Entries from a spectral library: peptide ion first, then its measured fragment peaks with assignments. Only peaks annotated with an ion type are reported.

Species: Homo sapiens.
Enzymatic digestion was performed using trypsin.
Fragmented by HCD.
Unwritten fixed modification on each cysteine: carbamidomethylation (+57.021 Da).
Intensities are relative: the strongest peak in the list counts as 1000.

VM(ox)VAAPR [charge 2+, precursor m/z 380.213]
  [143.118, 10] VA-CO internal
  [158.092, 16] y1-NH3
  [171.113, 14] VA internal
  [175.119, 75] y1
  [183.113, 133] b2-CH4SO
  [219.117, 80] a2
  [247.111, 227] b2
  [255.146, 236] y2-NH3
  [272.172, 81] y2
  [298.680, 147] y6-CH4SO++
  [318.150, 11] M(ox)VA internal
  [326.183, 38] y3-NH3
  [330.679, 35] y6++
  [343.209, 105] y3
  [346.179, 31] b3
  [348.214, 162] prec-CH4SO++
  [414.247, 523] y4
  [513.315, 1000] y5
  [596.353, 222] y6-CH4SO
  [660.351, 105] y6
Estimated confidence: almost certain

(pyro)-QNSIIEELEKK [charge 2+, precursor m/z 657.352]
  [129.103, 160] y1-H2O
  [130.087, 48] y1-NH3
  [147.113, 110] y1
  [173.129, 104] SI-CO internal
  [201.124, 52] SI internal
  [226.082, 54] b2
  [240.135, 56] EK-H2O internal
  [243.135, 54] IE internal
  [258.145, 14] EK internal
  [259.092, 21] EE internal
  [275.209, 300] y2
  [285.120, 52] a3
  [295.104, 79] b3-H2O
  [313.115, 269] b3
  [354.166, 23] IEE-H2O internal
  [372.177, 114] IEE internal
  [386.239, 58] y3-H2O
  [398.204, 438] a4
  [404.252, 88] y3
  [408.189, 255] b4-H2O
  [426.198, 513] b4
  [444.756, 91] y7++
  [485.261, 44] IIEE internal
  [501.219, 58] EELE internal
  [501.299, 55] y8++
  [517.336, 134] y4
  [539.283, 176] b5
  [544.817, 63] y9++
  [628.371, 49] y5-H2O
  [646.377, 233] y5
  [648.346, 85] prec-H2O++
  [648.846, 105] prec-H2O++ iso1
  [668.327, 74] b6
  [757.411, 124] y6-H2O
  [775.421, 782] y6
  [779.364, 15] b7-H2O
  [797.374, 61] b7
  [870.494, 66] y7-H2O
  [888.506, 1000] y7
  [1001.594, 64] y8
  [1088.615, 19] y9
Estimated confidence: almost certain